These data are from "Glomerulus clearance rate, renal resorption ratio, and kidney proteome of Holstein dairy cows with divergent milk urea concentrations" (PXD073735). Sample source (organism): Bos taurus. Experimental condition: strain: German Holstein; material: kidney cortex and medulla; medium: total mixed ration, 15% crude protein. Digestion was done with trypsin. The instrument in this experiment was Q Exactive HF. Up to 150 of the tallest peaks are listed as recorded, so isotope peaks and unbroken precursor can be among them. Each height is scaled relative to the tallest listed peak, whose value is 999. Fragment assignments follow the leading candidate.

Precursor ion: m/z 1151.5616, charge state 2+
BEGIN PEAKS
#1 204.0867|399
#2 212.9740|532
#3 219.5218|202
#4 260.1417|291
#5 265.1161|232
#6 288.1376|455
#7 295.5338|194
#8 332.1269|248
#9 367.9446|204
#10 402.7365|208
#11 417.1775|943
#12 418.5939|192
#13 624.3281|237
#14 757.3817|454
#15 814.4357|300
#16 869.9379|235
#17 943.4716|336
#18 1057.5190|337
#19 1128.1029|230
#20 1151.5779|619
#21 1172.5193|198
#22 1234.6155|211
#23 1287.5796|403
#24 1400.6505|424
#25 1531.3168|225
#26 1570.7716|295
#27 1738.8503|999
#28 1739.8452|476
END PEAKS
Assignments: 814.4357 is y8, 943.4716 is y9 +E, 1057.5190 is y10 +N, 1287.5796 is y12 +DD, 1400.6505 is y13 +I, 757.3817 is y14^2 +L, 1570.7716 is y15 +G, 1738.8503 is y17 +PA, 869.9379 is y17^2, 288.1376 is b2 +C(+71.04)L, 417.1775 is b3 +E, 260.1417 is a2, 1739.8452 is y17 13C
Proposed sequence: C(+71.04)LEFPAGLIDDNESPEAAALR (90%)
Modified residues: propionamide on C1
Elemental formula: C99H156N26O35S
Calculated mass: 2301.0947 Da
Mass error: +6.1 ppm
Bonds covered: 10 of 20
Species: Bos taurus
Observed mass: 2301.109 Da